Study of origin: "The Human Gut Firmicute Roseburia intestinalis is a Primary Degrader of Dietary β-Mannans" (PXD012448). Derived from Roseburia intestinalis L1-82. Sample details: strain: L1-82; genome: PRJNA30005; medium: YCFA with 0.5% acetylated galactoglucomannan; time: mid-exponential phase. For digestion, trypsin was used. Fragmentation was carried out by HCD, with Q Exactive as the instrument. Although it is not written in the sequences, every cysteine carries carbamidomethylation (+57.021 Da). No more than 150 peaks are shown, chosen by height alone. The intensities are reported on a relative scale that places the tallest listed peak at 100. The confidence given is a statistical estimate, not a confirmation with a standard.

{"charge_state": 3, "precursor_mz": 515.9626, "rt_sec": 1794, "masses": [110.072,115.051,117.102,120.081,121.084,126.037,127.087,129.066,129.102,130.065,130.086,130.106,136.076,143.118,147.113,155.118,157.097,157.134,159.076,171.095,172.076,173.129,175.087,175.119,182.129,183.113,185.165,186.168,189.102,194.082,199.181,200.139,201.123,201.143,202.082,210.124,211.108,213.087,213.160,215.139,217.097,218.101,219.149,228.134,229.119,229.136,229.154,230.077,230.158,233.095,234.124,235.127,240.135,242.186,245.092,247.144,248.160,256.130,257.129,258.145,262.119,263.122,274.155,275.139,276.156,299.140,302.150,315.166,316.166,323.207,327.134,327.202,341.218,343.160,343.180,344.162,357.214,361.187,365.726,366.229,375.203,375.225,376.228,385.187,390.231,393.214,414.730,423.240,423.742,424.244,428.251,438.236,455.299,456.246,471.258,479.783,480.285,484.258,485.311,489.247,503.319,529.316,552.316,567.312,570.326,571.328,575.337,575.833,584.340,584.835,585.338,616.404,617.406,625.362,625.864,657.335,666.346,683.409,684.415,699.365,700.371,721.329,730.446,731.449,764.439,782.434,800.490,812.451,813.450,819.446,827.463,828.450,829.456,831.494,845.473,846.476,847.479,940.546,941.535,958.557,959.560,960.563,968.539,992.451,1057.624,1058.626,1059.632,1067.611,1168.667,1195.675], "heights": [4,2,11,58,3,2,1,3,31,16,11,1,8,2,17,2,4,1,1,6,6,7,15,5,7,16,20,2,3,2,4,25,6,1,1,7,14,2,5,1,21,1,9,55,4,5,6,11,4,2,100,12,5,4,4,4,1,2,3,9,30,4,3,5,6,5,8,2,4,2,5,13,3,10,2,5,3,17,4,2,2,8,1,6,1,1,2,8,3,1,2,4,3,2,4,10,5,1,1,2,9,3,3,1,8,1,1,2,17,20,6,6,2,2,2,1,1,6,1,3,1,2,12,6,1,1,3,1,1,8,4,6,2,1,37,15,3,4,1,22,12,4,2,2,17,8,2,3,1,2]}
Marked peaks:
| m/z | ion |
|---|---|
| 147.113 | y1 +K |
| 276.156 | y2 +E |
| 375.225 | y3 +V |
| 503.319 | y4 +K |
| 616.404 | y5 +L |
| 730.446 | y6 +N |
| 365.726 | y6^2+ |
| 845.473 | y7 +N[Deamidated] |
| 423.240 | y7^2+ |
| 958.557 | y8 +L |
| 479.783 | y8^2+ |
| 1057.624 | y9 +V |
| 529.316 | y9^2+ |
| 262.119 | b2 +NF |
| 361.187 | b3 +V |
| 489.247 | b4 +Q |
| 129.102 | y1-18 |
| 130.086 | y1-17 |
| 258.145 | y2-18 |
| 357.214 | y3-18 |
| 485.311 | y4-18 |
| 827.463 | y7-18 |
| 828.450 | y7-17 |
| 414.730 | y7-17^2+ |
| 940.546 | y8-18 |
| 941.535 | y8-17 |
| 1168.667 | y10-17 |
| 584.340 | y10-18^2+ |
| 584.835 | y10-17^2+ |
| 245.092 | b2-17 |
| 343.180 | b3-18 |
| 234.124 | a2 |
| 185.165 | int(VL-28) |
| 200.139 | int(VQ-28) |
| 201.123 | int(LN[Deamidated]-28) |
| 202.082 | int(N[Deamidated]N-28) |
| 213.160 | int(VL) |
| 219.149 | int(FV-28) |
| 228.134 | int(VQ) |
| 229.119 | int(LN[Deamidated]) |
| 230.077 | int(N[Deamidated]N) |
| 242.186 | int(LK) |
| 247.144 | int(FV) |
| 327.202 | int(VQV) |
| 341.218 | int(QVL) |
| 343.160 | int(LN[Deamidated]N) |
| 375.203 | int(FVQ) |
| 455.299 | int(NLKV) |
| 456.246 | int(QVLN[Deamidated]) |
| 471.258 | int(N[Deamidated]NLK) |
| 120.081 | imm. F |
| 121.084 | imm. F iso1 |
| 130.106 | y1-18 iso1 |
| 186.168 | int(VL-28) iso1 |
| 201.143 | int(VQ-28) iso1 |
| 229.136 | int(VQ) iso1 |
| 235.127 | a2 iso1 |
| 263.122 | b2 iso1 |
| 344.162 | int(LN[Deamidated]N) iso1 |
| 366.229 | y6^2+ iso1 |
| 376.228 | y3 iso1 |
| 423.742 | y7^2+ iso1 |
| 424.244 | y7^2+ iso2 |
| 480.285 | y8^2+ iso1 |
| 585.338 | y10-17^2+ iso1 |
| 617.406 | y5 iso1 |
| 731.449 | y6 iso1 |
| 829.456 | y7-17 iso1 |
| 846.476 | y7 iso1 |
| 847.479 | y7 iso2 |
| 959.560 | y8 iso1 |
| 960.563 | y8 iso2 |
| 1058.626 | y9 iso1 |
| 1059.632 | y9 iso2 |
Suggested sequence: NFVQVLN[Deamidated]NLKVEK
Conf.: 0.99
Other candidates: none
PTMs: deamidation on N7; Chemical formula: C70H116N18O21; Theoretical neutral mass: 1544.8562 Da; Precursor mass error: +6.3 ppm; Share of listed intensity explained: 71%; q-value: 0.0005; Organism: Roseburia intestinalis; Observed mass: 1544.866 Da; Residues the ladder does not order: N1-F2